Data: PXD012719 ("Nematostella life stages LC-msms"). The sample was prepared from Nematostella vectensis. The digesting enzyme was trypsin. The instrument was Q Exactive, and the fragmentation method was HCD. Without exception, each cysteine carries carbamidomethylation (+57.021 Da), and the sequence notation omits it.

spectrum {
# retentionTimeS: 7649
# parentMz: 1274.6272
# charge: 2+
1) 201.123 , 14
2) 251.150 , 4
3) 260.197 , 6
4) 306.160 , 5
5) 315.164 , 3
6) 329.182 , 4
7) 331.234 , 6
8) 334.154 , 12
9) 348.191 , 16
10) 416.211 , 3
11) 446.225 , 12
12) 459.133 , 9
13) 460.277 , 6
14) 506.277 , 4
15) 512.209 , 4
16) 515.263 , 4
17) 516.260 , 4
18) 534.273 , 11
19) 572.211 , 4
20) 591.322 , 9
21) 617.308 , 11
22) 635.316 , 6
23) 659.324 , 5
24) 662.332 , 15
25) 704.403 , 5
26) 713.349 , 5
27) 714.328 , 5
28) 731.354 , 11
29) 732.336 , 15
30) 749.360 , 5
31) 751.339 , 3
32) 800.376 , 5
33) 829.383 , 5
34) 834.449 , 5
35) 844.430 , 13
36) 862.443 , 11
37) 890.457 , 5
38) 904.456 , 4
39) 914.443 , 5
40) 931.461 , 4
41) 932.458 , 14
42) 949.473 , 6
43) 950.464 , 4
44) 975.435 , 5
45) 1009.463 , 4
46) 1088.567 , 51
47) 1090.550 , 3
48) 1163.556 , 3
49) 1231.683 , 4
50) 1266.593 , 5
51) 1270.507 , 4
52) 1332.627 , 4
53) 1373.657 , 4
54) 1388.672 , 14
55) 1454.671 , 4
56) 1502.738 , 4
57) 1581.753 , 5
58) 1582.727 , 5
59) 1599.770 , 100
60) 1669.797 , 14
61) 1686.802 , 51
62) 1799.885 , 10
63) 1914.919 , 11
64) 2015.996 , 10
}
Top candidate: SIFWTNLSPNGGGEPTGELMEAIK
How sure: 99%
Modified residues: none
Elemental formula: C113H174N28O37S
Monoisotopic mass: 2547.2315 Da
Error: +3.3 ppm
Bond coverage: 15 of 23
From protein: Superoxide dismutase (NEMVEDRAFT_v1g236349, A7RHP7)
Protein positions: 98-121
Species: Nematostella vectensis
Neutral mass: 2547.240 Da
Peptide ends: one end was not made by the enzyme
What each peak is: 260.197 y2 +IK; 331.234 y3 +A; 460.277 y4 +E; 591.322 y5 +M; 704.403 y6 +L; 890.457 y8 +GE; 1088.567 y10 +PT; 1388.672 y14; 1599.770 y16 +PN; 1686.802 y17 +S; 1799.885 y18 +L; 201.123 b2 +SI; 348.191 b3 +F; 534.273 b4 +W; 635.316 b5 +T; 749.360 b6 +N; 862.443 b7 +L; 949.473 b8 +S; 1581.753 y16-H2O; 1582.727 y16-NH3; 516.260 b4-H2O; 617.308 b5-H2O; 731.354 b6-H2O; 732.336 b6-NH3; 844.430 b7-H2O; 931.461 b8-H2O; 932.458 b8-NH3; 506.277 a4; 834.449 a7; 306.160 FW-CO internal; 315.164 NLS internal; 329.182 TNL internal; 334.154 FW internal; 416.211 TNLS internal; 512.209 PNGGGE internal; 515.263 WTNL internal